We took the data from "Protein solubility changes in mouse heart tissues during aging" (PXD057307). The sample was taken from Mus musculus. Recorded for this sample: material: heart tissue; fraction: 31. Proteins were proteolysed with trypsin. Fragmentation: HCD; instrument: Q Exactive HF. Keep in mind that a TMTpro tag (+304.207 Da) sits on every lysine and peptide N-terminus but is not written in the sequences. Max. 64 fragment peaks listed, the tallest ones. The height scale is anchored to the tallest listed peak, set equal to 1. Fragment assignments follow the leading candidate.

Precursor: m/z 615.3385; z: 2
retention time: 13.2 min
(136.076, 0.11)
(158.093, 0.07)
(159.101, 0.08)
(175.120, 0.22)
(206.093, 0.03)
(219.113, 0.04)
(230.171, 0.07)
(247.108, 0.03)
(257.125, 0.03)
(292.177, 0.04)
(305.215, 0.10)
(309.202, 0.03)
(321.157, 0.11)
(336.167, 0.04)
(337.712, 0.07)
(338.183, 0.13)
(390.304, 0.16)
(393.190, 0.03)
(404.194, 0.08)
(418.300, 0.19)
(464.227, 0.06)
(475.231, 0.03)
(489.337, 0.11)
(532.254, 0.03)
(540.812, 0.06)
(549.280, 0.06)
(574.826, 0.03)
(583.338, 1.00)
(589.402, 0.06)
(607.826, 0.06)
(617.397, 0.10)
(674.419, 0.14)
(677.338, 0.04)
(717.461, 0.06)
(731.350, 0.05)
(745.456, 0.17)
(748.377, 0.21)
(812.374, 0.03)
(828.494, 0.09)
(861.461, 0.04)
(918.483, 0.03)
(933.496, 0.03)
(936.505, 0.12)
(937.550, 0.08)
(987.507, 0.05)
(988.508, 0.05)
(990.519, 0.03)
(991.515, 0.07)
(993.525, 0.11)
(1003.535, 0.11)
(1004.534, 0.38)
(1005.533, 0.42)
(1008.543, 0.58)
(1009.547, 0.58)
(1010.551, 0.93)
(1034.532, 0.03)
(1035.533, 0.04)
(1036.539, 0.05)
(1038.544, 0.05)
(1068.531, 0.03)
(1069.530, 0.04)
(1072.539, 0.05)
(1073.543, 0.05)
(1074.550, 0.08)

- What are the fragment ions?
  y1 = 175.120, y2 = 338.183, y7 = 812.374, b1 = 418.300, b2 = 489.337, b3 = 617.397, b4 = 674.419, b5 = 745.456, y1-17 = 158.093, y2-17 = 321.157, y5-64 = 549.280, y6-64 = 677.338, y7-64 = 748.377, b6-64 = 828.494, a1 = 390.304, a3 = 589.402, a5 = 717.461, precursor-64^2 = 583.338, AQG internal = 257.125, Y immonium = 136.076, intact tag = 305.215

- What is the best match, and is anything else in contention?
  {"IAQGAM[Oxidation]YR": "99%"}

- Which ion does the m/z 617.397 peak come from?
  Peak at m/z 617.397, assigned b3: the first 3 residues (IAQ), charge 1+.